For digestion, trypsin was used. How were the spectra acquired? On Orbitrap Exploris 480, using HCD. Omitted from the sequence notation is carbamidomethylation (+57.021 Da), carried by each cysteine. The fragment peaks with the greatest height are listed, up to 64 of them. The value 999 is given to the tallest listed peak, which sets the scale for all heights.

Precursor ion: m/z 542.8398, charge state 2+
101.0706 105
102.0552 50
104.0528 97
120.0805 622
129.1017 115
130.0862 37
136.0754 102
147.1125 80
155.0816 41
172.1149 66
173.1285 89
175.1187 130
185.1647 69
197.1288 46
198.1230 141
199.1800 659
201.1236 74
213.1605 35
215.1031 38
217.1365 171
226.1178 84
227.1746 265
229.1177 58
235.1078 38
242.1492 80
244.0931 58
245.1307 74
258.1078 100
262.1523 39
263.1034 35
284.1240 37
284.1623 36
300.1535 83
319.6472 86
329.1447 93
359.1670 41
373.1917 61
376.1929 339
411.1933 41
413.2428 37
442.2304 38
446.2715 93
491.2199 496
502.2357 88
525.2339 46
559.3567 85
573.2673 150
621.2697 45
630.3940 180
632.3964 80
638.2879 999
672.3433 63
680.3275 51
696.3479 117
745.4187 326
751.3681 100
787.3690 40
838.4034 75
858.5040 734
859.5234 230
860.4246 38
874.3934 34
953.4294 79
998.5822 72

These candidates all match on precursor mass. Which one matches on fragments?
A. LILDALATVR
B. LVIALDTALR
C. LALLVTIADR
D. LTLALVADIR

Answer A: LILDALATVR.

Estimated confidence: secure, 99%
Assigned peaks:
175.1187 → y1
446.2715 → y4
559.3567 → y5
630.3940 → y6
745.4187 → y7
858.5040 → y8
227.1746 → b2
199.1800 → a2
300.1535 → internal LDA
Probably mixed in: MLQEAVDSLFDNSR (3+, m/z 542.26): b2 245.1307, y2 262.1523, b3 373.1917, y3 376.1929, y4 491.2199, b4 502.2357, b5 573.2673, y5 638.2879, y6 751.3681, b7 787.3690, y7 838.4034, b8 874.3934, y8 953.4294